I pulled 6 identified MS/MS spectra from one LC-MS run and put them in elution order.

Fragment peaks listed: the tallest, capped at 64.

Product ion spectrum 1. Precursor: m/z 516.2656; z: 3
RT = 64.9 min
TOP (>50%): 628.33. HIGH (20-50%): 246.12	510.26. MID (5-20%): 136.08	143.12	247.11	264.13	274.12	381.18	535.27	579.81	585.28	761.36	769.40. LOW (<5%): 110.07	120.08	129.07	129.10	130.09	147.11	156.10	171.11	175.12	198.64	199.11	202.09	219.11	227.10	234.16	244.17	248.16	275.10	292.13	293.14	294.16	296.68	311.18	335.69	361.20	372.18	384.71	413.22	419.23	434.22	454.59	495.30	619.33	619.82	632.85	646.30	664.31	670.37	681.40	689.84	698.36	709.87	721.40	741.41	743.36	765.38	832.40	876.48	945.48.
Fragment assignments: {"y1 +R": 175.12, "y3 +C(cam)V": 434.22, "y4 +T": 535.27, "y5 +E": 664.31, "y6 +P": 761.36, "y6^2+": 381.18, "y7 +A": 832.40, "y8 +L": 945.48, "y10^2+ +GR": 579.81, "y11^2+ +P": 628.33, "y11^3+": 419.23, "y12^2+ +Y": 709.87, "b2 +QY": 292.13, "y5-H2O": 646.30, "y6-H2O": 743.36, "y6-H2O^2+": 372.18, "y11-H2O^2+": 619.33, "y11-NH3^2+": 619.82, "b2-H2O": 274.12, "b5-NH3": 585.28, "b5-NH3^2+": 293.14, "b6-NH3": 698.36, "b7-NH3": 769.40, "b7-H2O^2+": 384.71, "a2": 264.13, "prec-H2O^3+": 510.26, "internal PE-CO": 199.11, "internal PE": 227.10, "internal PGR": 311.18, "internal PGRLA": 495.30, "Y immonium": 136.08}
Best match: QYPGRLAPETC(cam)VR - very high
Calculated monoisotopic mass: 1545.7722 Da | Precursor mass error: +1.8 ppm | Explained intensity: 74% | Source protein: Peroxisomal bifunctional enzyme (Ehhadh, Q9DBM2)

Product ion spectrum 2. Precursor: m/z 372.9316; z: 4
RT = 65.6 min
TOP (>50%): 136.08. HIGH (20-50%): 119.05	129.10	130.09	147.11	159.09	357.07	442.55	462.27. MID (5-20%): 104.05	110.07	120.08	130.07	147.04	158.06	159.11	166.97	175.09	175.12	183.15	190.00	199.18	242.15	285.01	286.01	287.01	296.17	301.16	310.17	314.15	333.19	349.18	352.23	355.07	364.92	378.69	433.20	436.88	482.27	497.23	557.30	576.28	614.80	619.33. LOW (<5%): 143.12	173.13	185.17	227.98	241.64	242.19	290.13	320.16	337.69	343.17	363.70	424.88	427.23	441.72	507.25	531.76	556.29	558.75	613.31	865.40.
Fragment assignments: {"y1 +K": 147.11, "y2 +W": 333.19, "y4 +DQ": 576.28, "y9^2+": 614.80, "y10^3+ +P": 442.55, "y1-H2O": 129.10, "y1-NH3": 130.09, "internal PIRD": 482.27, "internal PIRDH": 619.33, "M immonium": 104.05, "H immonium": 110.07, "Y immonium": 136.08, "W immonium": 159.09}
Best match: YPIRDHMDQWK - very high
Calculated monoisotopic mass: 1487.6980 Da | Precursor mass error: -0.5 ppm | Explained intensity: 44% | Source protein: Sterol 26-hydroxylase, mitochondrial (Cyp27a1, Q9DBG1)

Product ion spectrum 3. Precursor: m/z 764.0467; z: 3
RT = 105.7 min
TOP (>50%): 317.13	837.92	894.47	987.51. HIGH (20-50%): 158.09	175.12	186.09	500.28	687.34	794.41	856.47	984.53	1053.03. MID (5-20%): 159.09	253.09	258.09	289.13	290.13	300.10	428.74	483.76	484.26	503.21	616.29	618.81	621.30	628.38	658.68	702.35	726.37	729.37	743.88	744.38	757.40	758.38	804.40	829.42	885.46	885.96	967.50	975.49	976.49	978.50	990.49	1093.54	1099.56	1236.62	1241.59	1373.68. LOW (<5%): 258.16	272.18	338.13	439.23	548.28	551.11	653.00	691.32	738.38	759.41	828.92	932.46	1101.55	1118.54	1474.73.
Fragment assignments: {"y1 +R": 175.12, "y4 +PLD": 500.28, "y5 +K": 628.38, "y7 +PM": 856.47, "y7^2+": 428.74, "y8 +Q": 984.53, "y9 +D": 1099.56, "y10 +H": 1236.62, "y10^2+": 618.81, "y11 +H": 1373.68, "y11^2+": 687.34, "y12^2+ +I": 743.88, "y13^2+ +T": 794.41, "y14^2+ +S": 837.92, "y15^2+ +L": 894.47, "y16^2+ +W": 987.51, "y16^3+": 658.68, "y17^2+ +M": 1053.03, "y17^3+": 702.35, "b2 +NA": 186.09, "b3 +M": 317.13, "b4 +W": 503.21, "b5 +L": 616.29, "y8-NH3": 967.50, "y8-H2O^2+": 483.76, "y8-NH3^2+": 484.26, "y14-H2O^2+": 828.92, "y14-NH3^2+": 829.42, "y15-H2O^2+": 885.46, "y15-NH3^2+": 885.96, "y16-H2O^2+": 978.50, "b3-NH3": 300.10, "a2": 158.09, "a3": 289.13, "internal HD": 253.09, "internal STIH": 439.23, "W immonium": 159.09, "y12^2+ 13C": 744.38}
Best match: NAMWLSTIHHDQPMKPLDR - very high
Calculated monoisotopic mass: 2289.1147 Da | Precursor mass error: +1.6 ppm | Explained intensity: 83%

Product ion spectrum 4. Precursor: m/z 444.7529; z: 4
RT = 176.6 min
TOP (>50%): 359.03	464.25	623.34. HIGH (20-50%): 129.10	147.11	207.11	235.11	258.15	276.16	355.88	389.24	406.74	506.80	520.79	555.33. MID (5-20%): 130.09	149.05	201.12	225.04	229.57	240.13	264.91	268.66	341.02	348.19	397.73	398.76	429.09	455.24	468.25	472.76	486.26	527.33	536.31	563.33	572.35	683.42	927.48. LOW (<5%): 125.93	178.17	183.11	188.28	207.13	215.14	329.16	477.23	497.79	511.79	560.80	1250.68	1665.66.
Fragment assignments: {"y1 +K": 147.11, "y2 +E": 276.16, "y3 +L": 389.24, "y4 +F": 536.31, "y4^2+": 268.66, "y5 +S": 623.34, "b3 +DGR": 329.16, "b5 +IL": 555.33, "b6 +K": 683.42, "b7^2+ +E": 406.74, "b8 +D": 927.48, "b8^2+": 464.25, "b9^2+ +I": 520.79, "y1-H2O": 129.10, "y1-NH3": 130.09, "y2-H2O": 258.15, "b7-H2O^2+": 397.73, "b8-H2O^2+": 455.24, "b9-H2O^2+": 511.79, "a5": 527.33, "internal LS-H2O": 183.11, "internal LS": 201.12, "internal SF-CO": 207.11, "internal SF": 235.11, "internal LSF": 348.19, "internal LKED": 486.26}
Best match: DGRILKEDILSFLEK - very high
Calculated monoisotopic mass: 1774.9829 Da | Precursor mass error: -0.2 ppm | Explained intensity: 63% | Source protein: Lipoamide acyltransferase component of branched-chain alpha-keto acid dehydrogenase complex, mitochondrial (Dbt, P53395)

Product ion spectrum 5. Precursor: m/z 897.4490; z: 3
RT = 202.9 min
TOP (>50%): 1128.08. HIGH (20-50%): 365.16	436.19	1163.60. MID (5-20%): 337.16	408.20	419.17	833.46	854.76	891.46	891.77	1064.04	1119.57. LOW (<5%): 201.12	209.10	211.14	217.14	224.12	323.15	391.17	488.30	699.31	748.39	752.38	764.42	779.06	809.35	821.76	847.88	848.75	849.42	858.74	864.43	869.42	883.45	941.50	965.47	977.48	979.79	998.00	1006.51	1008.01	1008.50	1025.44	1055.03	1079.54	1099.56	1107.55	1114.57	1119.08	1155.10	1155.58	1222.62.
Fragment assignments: {"y4": 488.30, "y6 +ME": 748.39, "y14^2+": 833.46, "y16^2+ +TD": 941.50, "y18^2+ +FE": 1079.54, "y19^2+ +P": 1128.08, "y20^2+ +A": 1163.60, "y21^3+ +H": 821.76, "b3 +(ac)-ANH": 365.16, "b4 +A": 436.19, "b7 +PFE": 809.35, "b9 +TD": 1025.44, "y8-NH3": 977.48, "y19-H2O^2+": 1119.08, "y19-NH3^2+": 1119.57, "y20-NH3^2+": 1155.10, "b4-NH3": 419.17, "a3": 337.16, "a4": 408.20, "prec-H2O^3+": 891.46, "prec-NH3^3+": 891.77, "internal IS": 201.12, "internal HA": 209.10, "internal NHA": 323.15}
Best match: (ac)-ANHAPFETDISTLTRFVMEQGRK - high
Calculated monoisotopic mass: 2689.3282 Da | Precursor mass error: -1.1 ppm | Explained intensity: 79% | Source protein: Fructose-1,6-bisphosphatase 1 (Fbp1, Q9QXD6)

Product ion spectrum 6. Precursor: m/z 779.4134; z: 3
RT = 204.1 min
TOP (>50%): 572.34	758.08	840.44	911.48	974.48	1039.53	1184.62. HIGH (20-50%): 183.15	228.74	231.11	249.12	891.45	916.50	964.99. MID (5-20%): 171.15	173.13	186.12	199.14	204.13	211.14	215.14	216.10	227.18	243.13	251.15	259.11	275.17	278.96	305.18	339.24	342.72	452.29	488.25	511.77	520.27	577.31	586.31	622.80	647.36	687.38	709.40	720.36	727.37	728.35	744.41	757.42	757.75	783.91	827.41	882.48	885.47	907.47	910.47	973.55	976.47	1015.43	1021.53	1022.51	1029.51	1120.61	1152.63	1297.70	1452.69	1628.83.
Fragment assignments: {"y2 +GK": 204.13, "y3 +A": 275.17, "y6 +PSL": 572.34, "y7 +H": 709.40, "y8 +M": 840.44, "y9 +A": 911.48, "y10^2+ +Q": 520.27, "y11 +I": 1152.63, "b7": 827.41, "b8 +F": 974.48, "b10 +PL": 1184.62, "b11 +I": 1297.70, "y2-H2O": 186.12, "y10-H2O": 1021.53, "y10-NH3": 1022.51, "y10-NH3^2+": 511.77, "prec-CH4SO^3+": 758.08, "internal PL-CO": 183.15, "internal PL": 211.14, "internal LI": 227.18, "internal PLIQ": 452.29}
Best match: (pyro)-QM(ox)LGERLFPLIQAMHPSLAGK - very high
Calculated monoisotopic mass: 2335.2181 Da | Precursor mass error: +0.1 ppm | Explained intensity: 49% | Source protein: Polyadenylate-binding protein 1 (Pabpc1, P29341)

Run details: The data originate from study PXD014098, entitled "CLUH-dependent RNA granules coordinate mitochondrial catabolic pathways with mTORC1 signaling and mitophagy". The specimen is from Mus musculus. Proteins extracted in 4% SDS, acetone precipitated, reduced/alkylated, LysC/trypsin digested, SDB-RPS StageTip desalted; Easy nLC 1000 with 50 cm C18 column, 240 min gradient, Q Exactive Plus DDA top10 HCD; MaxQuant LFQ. Conditions of this sample: material: primary hepatocytes; genotype: liver-specific Cluh knockout. Digestion of the proteins employed trypsin. Fragment ions were generated by HCD.